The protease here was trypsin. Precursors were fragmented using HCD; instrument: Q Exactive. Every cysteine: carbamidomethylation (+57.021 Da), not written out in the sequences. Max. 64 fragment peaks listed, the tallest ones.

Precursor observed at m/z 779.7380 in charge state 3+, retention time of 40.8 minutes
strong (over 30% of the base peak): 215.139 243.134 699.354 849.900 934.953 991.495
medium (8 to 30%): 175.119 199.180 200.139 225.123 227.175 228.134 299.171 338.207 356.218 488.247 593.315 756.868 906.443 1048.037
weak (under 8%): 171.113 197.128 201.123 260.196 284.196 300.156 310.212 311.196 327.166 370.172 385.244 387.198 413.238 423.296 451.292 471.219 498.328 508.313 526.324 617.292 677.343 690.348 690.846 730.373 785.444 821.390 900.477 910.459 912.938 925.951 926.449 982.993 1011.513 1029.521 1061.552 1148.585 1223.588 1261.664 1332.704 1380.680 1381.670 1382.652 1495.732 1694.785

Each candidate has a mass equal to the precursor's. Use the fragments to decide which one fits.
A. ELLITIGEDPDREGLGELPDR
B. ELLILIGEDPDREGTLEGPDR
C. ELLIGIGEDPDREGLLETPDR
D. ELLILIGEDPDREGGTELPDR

Option C: ELLIGIGEDPDREGLLETPDR. b and y ions matched: 8 for A, 7 for B, 19 for C and 8 for D.

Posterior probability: 0.99
Fragment assignments: 175.119 [y1], 387.198 [y3], 488.247 [y4], 617.292 [y5], 730.373 [y6], 900.477 [y8], 1029.521 [y9], 593.315 [y10++], 699.354 [y12++], 756.868 [y13++], 821.390 [y14++], 849.900 [y15++], 906.443 [y16++], 934.953 [y17++], 991.495 [y18++], 1048.037 [y19++], 243.134 [b2], 356.218 [b3], 526.324 [b5], 370.172 [y3-NH3], 471.219 [y4-NH3], 1011.513 [y9-H2O], 1380.680 [y12-NH3], 690.348 [y12-H2O++], 690.846 [y12-NH3++], 925.951 [y17-H2O++], 225.123 [b2-H2O], 338.207 [b3-H2O], 451.292 [b4-H2O], 508.313 [b5-H2O], 215.139 [a2], 498.328 [a5], 171.113 [int. IG], 199.180 [int. LL-CO], 227.175 [int. LL], 228.134 [int. GIG], 284.196 [int. LIG], 300.156 [int. IGE], 413.238 [int. EGLL]